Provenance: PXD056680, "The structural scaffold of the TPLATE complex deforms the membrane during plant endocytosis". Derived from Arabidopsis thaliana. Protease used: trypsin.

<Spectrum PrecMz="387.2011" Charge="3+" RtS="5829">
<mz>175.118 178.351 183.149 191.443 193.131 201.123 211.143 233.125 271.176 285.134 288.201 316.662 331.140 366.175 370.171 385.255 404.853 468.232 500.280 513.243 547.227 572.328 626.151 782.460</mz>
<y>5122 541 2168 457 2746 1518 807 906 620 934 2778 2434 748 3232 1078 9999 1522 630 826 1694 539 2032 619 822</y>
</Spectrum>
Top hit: DLHFFDPLR
ID confidence: 99%
Modifications: none; Chemical formula: C55H78N14O14; Calculated monoisotopic mass: 1158.5822 Da; Bonds covered: 6 of 8; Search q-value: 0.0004; Order not fixed by the main ion series: D1-H3
Assigned peaks:
- y1+, 175.118
- y2+, 288.201
- y3+, 385.255
- y3++, 193.131
- y4+, 500.280
- b3+, 366.175
- b4+, 513.243
- y2-NH3+, 271.176
- a2+, 201.123
- int PL-CO, 183.149
- int PL, 211.143
- int HF, 285.134
- int HFFD, 547.227